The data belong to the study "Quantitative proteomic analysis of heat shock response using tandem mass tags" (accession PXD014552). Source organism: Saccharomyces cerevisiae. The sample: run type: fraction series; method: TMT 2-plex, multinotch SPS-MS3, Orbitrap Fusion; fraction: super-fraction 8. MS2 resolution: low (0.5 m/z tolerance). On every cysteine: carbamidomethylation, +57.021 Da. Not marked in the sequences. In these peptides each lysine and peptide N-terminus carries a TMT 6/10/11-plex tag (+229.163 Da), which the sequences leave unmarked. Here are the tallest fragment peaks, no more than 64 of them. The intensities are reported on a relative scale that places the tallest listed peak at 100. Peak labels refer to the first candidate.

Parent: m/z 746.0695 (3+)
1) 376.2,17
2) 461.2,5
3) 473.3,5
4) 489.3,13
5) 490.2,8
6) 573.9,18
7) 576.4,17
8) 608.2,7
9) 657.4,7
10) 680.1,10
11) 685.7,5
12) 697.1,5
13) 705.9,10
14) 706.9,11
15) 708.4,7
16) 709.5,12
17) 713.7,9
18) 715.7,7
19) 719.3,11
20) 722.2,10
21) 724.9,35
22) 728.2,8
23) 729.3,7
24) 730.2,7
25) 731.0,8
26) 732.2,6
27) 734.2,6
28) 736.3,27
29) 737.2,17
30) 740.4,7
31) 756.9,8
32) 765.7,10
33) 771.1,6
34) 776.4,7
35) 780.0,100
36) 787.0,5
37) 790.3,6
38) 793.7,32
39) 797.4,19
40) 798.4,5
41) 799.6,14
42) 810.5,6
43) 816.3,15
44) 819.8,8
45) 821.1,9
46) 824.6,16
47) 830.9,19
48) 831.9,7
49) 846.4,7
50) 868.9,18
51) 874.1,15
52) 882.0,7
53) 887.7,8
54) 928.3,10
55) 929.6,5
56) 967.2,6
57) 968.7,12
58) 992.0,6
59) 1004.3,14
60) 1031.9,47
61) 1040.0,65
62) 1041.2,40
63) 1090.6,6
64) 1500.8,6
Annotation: [(461.2, "b2"), (573.9, "y7++"), (608.2, "b3"), (708.4, "a4"), (719.3, "b4-NH3"), (736.3, "b4"), (740.4, "precursor-H2O+++"), (824.6, "b10++"), (874.1, "b11++"), (929.6, "y5-NH3"), (967.2, "b12++"), (968.7, "y13++"), (1031.9, "b13++"), (1090.6, "b7"), (1500.8, "y10")]
Peptide candidates:
#1 ACFQPQESIKVWER - 99%
Mods: only the fixed ones
Chemical formula: C95[13C]8H160N24[15N]2O27S
Monoisotopic mass: 2235.1876 Da
Source protein: Mitochondrial metalloendopeptidase OMA1 (OMA1, P36163)
Location: 271-284
Taxon: Saccharomyces cerevisiae
Measured neutral mass: 2235.187 Da
Order taken from the database: P5-E7, S8-K10